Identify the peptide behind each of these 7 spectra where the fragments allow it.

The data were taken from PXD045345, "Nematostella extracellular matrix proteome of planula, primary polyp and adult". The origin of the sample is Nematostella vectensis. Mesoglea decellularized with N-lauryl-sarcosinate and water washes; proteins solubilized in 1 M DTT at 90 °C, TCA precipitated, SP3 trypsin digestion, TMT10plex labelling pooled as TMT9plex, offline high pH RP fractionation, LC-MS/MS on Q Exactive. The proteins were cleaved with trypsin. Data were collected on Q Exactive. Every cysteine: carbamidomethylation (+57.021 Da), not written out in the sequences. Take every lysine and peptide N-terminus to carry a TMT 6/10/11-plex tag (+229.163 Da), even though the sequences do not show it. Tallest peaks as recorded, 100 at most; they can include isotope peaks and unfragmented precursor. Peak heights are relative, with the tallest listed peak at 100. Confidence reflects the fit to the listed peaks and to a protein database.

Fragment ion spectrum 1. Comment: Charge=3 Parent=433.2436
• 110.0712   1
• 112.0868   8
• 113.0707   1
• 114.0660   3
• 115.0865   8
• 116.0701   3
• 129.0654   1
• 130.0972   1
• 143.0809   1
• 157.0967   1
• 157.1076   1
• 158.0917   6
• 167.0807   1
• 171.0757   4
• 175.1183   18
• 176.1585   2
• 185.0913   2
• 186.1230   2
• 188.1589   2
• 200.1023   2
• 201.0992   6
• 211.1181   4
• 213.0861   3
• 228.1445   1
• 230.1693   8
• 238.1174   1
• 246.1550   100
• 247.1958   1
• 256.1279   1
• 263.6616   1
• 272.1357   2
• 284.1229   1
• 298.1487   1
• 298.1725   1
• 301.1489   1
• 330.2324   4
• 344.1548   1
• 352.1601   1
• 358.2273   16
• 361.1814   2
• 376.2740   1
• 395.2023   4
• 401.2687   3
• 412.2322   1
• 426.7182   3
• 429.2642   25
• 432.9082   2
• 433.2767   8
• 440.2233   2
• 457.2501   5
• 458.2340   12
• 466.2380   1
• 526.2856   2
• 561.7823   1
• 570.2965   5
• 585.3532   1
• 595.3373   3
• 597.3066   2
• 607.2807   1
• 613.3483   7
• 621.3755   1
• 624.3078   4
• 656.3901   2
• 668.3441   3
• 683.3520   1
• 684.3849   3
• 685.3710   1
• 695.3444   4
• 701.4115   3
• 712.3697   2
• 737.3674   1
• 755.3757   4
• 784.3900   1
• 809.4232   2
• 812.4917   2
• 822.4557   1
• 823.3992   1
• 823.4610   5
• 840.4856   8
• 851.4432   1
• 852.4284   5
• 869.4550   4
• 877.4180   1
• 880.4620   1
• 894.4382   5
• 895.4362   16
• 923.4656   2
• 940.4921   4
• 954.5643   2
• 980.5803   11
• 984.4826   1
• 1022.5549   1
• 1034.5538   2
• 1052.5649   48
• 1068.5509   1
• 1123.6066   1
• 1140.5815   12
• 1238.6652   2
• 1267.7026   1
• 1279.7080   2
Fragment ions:
175.1183: y1+
246.1550: y2+
361.1814: y3+
458.2340: y4+
685.3710: y6+
869.4550: y8+
940.4921: y9+
358.2273: b1+
429.2642: b2+
613.3483: b4+
684.3849: b5+
840.4856: b6+
1052.5649: b8+
1123.6066: b9+
157.1076: y1-H2O+
158.0917: y1-NH3+
228.1445: y2-H2O+
344.1548: y3-NH3+
440.2233: y4-H2O+
597.3066: y5-NH3+
668.3441: y6-NH3+
755.3757: y7-NH3+
851.4432: y8-H2O+
852.4284: y8-NH3+
426.7182: y8-NH3++
923.4656: y9-NH3+
595.3373: b4-H2O+
823.4610: b6-NH3+
1034.5538: b8-H2O+
330.2324: a1+
401.2687: a2+
585.3532: a4+
656.3901: a5+
812.4917: a6+
157.0967: PS-CO internal
167.0807: PS-H2O internal
185.0913: PS internal
213.0861: PD internal
238.1174: APS-H2O internal
256.1279: APS internal
284.1229: PDA internal
624.3078: PSARPD internal
112.0868: immonium R-NH3
230.1693: whole tag
Possible identities:
1) QAPSARPDAR, probability 0.99
PTMs: only the fixed ones | Calculated monoisotopic mass: 1296.7101 Da | Source protein: VWFA domain-containing protein (NEMVEDRAFT_v1g207953, A7S7E3) | Observed mass: 1296.709 Da | Termini: one end was not made by the enzyme

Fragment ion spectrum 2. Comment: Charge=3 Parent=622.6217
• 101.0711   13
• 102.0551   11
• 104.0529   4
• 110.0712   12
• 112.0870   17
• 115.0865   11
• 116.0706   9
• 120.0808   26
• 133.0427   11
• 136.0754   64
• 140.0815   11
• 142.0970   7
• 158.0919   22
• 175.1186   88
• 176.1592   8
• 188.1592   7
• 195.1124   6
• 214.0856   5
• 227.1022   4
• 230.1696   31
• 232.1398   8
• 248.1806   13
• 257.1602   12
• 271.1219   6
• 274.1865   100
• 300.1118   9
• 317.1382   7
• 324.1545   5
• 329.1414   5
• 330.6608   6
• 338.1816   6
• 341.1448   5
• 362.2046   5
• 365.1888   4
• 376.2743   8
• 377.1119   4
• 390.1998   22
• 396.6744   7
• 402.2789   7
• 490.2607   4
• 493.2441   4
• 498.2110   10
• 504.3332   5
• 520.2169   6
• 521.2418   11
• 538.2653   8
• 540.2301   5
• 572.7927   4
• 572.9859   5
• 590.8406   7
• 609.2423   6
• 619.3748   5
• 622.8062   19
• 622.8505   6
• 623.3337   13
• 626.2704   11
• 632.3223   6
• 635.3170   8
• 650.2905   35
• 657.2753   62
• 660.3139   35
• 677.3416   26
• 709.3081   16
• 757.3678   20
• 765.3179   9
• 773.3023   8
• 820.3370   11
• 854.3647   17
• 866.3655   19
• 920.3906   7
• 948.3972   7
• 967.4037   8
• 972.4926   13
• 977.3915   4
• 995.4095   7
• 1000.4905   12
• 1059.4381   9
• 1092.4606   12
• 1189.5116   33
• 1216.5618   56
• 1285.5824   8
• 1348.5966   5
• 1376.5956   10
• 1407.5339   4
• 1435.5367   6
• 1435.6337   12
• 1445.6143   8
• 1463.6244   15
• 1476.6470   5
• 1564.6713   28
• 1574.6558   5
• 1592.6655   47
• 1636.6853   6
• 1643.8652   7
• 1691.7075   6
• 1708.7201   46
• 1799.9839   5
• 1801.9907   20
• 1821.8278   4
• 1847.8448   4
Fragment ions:
175.1186: y1+
274.1865: y2+
490.2607: y4+
650.2905: y5+
765.3179: y6+
866.3655: y7+
995.4095: y8+
498.2110: y8++
1092.4606: y9+
1189.5116: y10+
1476.6470: y12+
390.1998: b1+
521.2418: b2+
677.3416: b3+
1000.4905: b6+
1216.5618: b8+
1376.5956: b9+
1463.6244: b10+
1592.6655: b11+
158.0919: y1-NH3+
257.1602: y2-NH3+
317.1382: y5-NH3++
977.3915: y8-H2O+
660.3139: b3-NH3+
330.6608: b3-NH3++
757.3678: b4-NH3+
1445.6143: b10-H2O+
1574.6558: b11-H2O+
362.2046: a1+
493.2441: a2+
972.4926: a6+
1348.5966: a9+
1435.6337: a10+
1564.6713: a11+
195.1124: PP internal
227.1022: PQ(+0.98) internal
324.1545: PPQ(+0.98) internal
377.1119: TDC internal
540.2301: PPQ(+0.98)TD internal
102.0551: immonium E
104.0529: immonium M
112.0870: immonium R-NH3
133.0427: immonium C(cam)
230.1696: whole tag
Possible identities:
1) CMRPPQ(+0.98)TDCSEVR, probability 0.99
PTMs: deamidation on Q6 | Calculated monoisotopic mass: 1864.8433 Da | Source protein: Kazal-like domain-containing protein (NEMVEDRAFT_v1g205537, A7S1Y8) | Observed mass: 1864.843 Da

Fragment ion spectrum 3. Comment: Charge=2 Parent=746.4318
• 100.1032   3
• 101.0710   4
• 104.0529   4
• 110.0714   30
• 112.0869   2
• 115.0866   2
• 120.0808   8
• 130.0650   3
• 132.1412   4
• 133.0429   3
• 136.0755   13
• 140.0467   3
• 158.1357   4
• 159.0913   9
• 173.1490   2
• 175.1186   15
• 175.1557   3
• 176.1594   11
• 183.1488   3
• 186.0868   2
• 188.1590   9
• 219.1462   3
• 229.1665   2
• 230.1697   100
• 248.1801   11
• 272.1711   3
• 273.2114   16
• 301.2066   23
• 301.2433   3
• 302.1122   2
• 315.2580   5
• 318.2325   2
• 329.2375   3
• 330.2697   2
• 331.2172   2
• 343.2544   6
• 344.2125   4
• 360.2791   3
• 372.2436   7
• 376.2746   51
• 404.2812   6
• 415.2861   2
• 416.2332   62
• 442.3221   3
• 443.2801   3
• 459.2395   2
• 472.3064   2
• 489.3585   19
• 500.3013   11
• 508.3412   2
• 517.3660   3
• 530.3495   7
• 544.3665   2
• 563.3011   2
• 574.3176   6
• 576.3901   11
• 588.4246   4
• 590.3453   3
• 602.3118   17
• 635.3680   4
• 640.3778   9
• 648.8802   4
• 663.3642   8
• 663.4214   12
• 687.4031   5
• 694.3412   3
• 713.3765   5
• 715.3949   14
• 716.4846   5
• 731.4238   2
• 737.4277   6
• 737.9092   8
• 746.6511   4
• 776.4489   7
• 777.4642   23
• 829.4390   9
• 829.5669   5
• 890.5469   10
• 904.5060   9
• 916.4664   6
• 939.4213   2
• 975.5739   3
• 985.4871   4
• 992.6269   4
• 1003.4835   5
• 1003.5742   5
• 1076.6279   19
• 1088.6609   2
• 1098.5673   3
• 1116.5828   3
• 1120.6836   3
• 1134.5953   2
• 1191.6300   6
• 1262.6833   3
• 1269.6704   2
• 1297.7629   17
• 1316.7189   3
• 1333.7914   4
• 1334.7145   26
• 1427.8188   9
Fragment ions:
376.2746: y1+
489.3585: y2+
576.3901: y3+
663.4214: y4+
777.4642: y5+
890.5469: y6+
1076.6279: y7+
301.2066: b1+
416.2332: b2+
602.3118: b3+
715.3949: b4+
829.4390: b5+
916.4664: b6+
1116.5828: b8+
985.4871: b7-H2O+
1098.5673: b8-H2O+
273.2114: a1+
574.3176: a3+
687.4031: a4+
737.4277: precursor-H2O++
159.0913: immonium W
230.1697: whole tag
Possible identities:
1) ADWINSSLK, probability 0.99
PTMs: only the fixed ones | Calculated monoisotopic mass: 1490.8499 Da | Source protein: Uncharacterized protein (NEMVEDRAFT_v1g167354, A7S7E1) | Observed mass: 1490.849 Da | Termini: one end was not made by the enzyme

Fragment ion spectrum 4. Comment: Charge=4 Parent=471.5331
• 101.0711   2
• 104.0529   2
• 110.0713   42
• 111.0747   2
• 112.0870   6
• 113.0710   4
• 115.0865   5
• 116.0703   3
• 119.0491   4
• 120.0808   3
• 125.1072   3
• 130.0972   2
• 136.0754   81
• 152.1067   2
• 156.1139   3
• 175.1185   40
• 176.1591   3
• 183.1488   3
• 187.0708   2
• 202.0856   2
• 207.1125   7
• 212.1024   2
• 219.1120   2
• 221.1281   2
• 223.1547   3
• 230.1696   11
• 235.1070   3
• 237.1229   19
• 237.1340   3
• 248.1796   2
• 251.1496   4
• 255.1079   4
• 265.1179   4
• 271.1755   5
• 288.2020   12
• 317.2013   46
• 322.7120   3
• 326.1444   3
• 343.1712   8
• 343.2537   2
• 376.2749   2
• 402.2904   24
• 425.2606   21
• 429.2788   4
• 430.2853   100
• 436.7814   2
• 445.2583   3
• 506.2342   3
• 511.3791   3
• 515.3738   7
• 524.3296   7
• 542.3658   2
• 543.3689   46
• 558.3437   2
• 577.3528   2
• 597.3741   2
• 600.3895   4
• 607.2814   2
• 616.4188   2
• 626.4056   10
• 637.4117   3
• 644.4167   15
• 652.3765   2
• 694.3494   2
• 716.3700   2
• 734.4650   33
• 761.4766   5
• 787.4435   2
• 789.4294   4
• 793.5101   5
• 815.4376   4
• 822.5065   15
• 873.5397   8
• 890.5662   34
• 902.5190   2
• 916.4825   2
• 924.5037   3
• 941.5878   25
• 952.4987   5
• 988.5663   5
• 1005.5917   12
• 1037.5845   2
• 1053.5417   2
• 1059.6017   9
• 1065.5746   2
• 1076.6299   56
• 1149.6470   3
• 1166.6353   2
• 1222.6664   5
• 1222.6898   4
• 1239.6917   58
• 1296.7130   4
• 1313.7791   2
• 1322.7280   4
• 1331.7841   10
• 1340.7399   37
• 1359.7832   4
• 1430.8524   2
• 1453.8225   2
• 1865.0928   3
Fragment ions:
175.1185: y1+
288.2020: y2+
425.2606: y3+
524.3296: y4+
637.4117: y5+
734.4650: y6+
890.5662: y7+
1005.5917: y8+
1076.6299: y9+
1239.6917: y10+
1340.7399: y11+
1453.8225: y12+
317.2013: b1+
430.2853: b2+
543.3689: b3+
644.4167: b4+
1149.6470: b8+
1359.7832: b10+
271.1755: y2-NH3+
873.5397: y7-NH3+
988.5663: y8-NH3+
1059.6017: y9-NH3+
1222.6664: y10-NH3+
1322.7280: y11-H2O+
626.4056: b4-H2O+
402.2904: a2+
515.3738: a3+
616.4188: a4+
1331.7841: a10+
187.0708: AD internal
207.1125: YA-CO internal
223.1547: HL-CO internal
235.1070: YA internal
237.1229: TY-CO internal
237.1340: VH internal
251.1496: HL internal
265.1179: TY internal
343.1712: ADR internal
506.2342: YADR internal
110.0713: immonium H
112.0870: immonium R-NH3
136.0754: immonium Y
230.1696: whole tag
111.0747: immonium H M+1
Possible identities:
1) SLLTYADRPIVHLR, probability 0.99
PTMs: only the fixed ones | Calculated monoisotopic mass: 1882.0992 Da | Source protein: VWFA domain-containing protein (NEMVEDRAFT_v1g207953, A7S7E3) | Observed mass: 1882.103 Da | Termini: one end was not made by the enzyme

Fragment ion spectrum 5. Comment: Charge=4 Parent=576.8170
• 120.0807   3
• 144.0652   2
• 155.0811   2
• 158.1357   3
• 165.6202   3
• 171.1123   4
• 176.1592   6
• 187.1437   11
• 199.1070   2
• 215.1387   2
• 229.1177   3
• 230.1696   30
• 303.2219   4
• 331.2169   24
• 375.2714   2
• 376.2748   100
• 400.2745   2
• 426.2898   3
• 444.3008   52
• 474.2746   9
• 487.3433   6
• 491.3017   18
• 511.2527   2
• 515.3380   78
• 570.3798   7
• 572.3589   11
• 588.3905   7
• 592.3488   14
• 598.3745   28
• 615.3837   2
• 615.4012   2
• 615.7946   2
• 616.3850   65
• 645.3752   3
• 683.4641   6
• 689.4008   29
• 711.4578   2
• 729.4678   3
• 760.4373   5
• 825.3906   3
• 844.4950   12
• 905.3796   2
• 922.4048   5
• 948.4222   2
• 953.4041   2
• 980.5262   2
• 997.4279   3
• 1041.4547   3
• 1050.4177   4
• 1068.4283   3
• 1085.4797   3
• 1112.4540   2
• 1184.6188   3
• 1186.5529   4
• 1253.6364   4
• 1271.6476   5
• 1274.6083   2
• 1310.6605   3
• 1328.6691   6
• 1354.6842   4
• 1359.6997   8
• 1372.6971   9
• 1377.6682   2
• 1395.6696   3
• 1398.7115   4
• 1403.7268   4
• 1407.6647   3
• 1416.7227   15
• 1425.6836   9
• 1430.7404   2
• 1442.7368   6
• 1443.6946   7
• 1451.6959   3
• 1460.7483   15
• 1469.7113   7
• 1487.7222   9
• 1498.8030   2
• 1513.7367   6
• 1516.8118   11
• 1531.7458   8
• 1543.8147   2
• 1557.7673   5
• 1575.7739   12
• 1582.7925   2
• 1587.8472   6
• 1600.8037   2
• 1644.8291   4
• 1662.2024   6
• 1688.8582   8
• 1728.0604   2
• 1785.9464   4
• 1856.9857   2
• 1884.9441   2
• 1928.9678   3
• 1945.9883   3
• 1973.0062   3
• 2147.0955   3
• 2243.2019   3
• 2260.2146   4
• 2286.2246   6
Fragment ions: no assignments
Possible identities: not identified
Observed mass: 2303.239 Da

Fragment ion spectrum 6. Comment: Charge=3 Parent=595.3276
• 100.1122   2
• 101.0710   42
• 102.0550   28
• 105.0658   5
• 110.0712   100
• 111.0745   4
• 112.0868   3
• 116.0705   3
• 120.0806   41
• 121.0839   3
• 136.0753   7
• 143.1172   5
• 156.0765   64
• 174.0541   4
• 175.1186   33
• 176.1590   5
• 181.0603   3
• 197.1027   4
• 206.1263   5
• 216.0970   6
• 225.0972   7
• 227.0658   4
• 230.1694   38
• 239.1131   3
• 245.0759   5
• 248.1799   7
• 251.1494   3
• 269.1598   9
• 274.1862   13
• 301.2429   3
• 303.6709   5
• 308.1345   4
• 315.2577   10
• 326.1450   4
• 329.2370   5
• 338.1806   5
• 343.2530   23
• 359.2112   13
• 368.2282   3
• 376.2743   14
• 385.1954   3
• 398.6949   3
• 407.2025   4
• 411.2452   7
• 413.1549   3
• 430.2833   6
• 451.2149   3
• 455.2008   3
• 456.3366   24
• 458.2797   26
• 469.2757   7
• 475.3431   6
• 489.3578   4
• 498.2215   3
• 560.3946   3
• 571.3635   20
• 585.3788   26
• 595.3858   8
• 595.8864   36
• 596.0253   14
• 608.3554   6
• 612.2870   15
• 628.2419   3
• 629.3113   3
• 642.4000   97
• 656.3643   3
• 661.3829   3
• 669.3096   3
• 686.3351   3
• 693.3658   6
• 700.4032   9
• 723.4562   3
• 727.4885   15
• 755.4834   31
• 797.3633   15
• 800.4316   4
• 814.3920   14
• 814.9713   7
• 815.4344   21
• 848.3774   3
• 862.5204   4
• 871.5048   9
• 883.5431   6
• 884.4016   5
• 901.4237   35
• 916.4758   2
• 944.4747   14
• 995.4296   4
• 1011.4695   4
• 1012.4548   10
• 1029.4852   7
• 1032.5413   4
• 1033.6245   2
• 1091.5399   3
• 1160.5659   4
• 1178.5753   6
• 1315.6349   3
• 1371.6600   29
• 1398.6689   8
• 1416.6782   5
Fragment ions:
175.1186: y1+
274.1862: y2+
411.2452: y3+
206.1263: y3++
629.3113: y4+
686.3351: y5+
814.3920: y6+
901.4237: y7+
451.2149: y7++
1029.4852: y8+
343.2530: b1+
456.3366: b2+
585.3788: b3+
642.4000: b4+
755.4834: b5+
883.5431: b6+
612.2870: y4-NH3+
669.3096: y5-NH3+
797.3633: y6-NH3+
884.4016: y7-NH3+
1011.4695: y8-H2O+
1012.4548: y8-NH3+
315.2577: a1+
727.4885: a5+
216.0970: QS internal
413.1549: GW(+31.99)H internal
455.2008: W(+31.99)HV internal
101.0710: immonium Q
102.0550: immonium E
110.0712: immonium H
112.0868: immonium R-NH3
230.1694: whole tag
111.0745: immonium H M+1
Possible identities:
1) ILEGLQSQGW(+31.99)HVR, probability 0.90
PTMs: dioxidation on W10 | Calculated monoisotopic mass: 1782.9580 Da | Source protein: Uncharacterized protein (NEMVEDRAFT_v1g140667, A7T0Q1) | Observed mass: 1782.961 Da

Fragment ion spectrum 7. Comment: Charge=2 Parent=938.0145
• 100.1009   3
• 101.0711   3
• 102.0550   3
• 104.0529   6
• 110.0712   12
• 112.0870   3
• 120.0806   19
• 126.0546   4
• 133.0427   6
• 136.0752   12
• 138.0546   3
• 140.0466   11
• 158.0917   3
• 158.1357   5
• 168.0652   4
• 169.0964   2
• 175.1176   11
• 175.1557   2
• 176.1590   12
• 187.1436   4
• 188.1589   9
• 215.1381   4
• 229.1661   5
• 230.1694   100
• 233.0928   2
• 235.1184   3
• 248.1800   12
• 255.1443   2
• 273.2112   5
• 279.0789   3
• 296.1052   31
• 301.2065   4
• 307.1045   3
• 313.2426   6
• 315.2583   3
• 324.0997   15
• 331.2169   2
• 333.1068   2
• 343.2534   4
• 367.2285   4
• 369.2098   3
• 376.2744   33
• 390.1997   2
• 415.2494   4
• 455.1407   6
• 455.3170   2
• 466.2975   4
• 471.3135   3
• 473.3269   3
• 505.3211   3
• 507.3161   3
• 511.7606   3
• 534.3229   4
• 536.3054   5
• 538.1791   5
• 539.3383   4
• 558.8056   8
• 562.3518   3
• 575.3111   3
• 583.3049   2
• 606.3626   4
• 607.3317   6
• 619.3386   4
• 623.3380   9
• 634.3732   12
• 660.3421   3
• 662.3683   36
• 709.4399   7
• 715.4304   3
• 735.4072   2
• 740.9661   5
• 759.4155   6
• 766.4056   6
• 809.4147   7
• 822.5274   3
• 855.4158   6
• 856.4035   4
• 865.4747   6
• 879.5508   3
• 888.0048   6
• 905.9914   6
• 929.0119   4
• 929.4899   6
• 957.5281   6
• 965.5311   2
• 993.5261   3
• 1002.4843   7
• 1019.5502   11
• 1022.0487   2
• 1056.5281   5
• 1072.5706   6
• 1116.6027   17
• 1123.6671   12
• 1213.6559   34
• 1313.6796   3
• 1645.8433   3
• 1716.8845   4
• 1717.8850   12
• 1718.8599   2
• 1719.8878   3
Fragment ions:
376.2744: y1+
505.3211: y2+
606.3626: y3+
735.4072: y4+
1313.6796: y9+
301.2065: b1+
415.2494: b2+
619.3386: b4+
766.4056: b5+
865.4747: b6+
993.5261: b7+
273.2112: a1+
534.3229: a3+
929.4899: precursor-NH3++
101.0711: immonium Q
102.0550: immonium E
120.0806: immonium F
230.1694: whole tag
Possible identities:
1) ANFGFVQFETEK, probability 0.90
PTMs: only the fixed ones | Calculated monoisotopic mass: 1873.9980 Da | Source protein: RRM domain-containing protein (NEMVEDRAFT_v1g118934, A7SHW7) | Observed mass: 1874.014 Da | Termini: one end was not made by the enzyme